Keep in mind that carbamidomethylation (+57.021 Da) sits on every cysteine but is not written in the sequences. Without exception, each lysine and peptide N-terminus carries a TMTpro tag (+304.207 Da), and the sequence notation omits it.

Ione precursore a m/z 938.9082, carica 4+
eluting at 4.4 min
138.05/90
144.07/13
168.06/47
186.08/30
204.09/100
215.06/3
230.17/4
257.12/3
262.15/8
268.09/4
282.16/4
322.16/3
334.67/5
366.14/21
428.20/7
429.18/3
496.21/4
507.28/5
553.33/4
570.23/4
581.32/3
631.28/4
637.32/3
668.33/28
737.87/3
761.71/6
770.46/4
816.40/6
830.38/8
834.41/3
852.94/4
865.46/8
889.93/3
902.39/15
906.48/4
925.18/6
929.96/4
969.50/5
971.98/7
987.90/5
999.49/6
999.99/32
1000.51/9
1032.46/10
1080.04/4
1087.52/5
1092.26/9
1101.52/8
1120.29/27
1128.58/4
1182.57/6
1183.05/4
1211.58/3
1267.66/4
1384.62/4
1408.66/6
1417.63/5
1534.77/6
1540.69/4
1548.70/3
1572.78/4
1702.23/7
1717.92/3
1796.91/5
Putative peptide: FENQTGFPPPDSR with an N-glycan of about 1956 Da, composition not settled, taking the precursor as the M+1 isotope peak
Confidence in the match: probable, 90%
Precursor neutral mass: 3751.604 Da
Peak annotations:
mz,ion
138.05,HexNAc fragment oxonium
144.07,HexNAc fragment oxonium
168.06,HexNAc-2H2O oxonium
186.08,HexNAc-H2O oxonium
204.09,HexNAc oxonium
262.15,y2
334.67,y6^2
366.14,HexHexNAc oxonium
428.20,y8-NH3^2
553.33,a2
581.32,b2
668.33,y6
906.48,b5-H2O
999.99,Y1^2
1101.52,y10
1128.58,b7
1182.57,Y3^2
1534.77,b11

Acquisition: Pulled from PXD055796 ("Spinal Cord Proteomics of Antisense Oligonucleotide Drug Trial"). This one is from Homo sapiens. Conditions of this sample: run type: fraction series; material: spinal cord tissue; extract: high-pH reversed-phase peptide fraction; fraction: 55. Digestion enzyme: trypsin. The measurements used Orbitrap Astral as the mass spectrometer and HCD for fragmentation.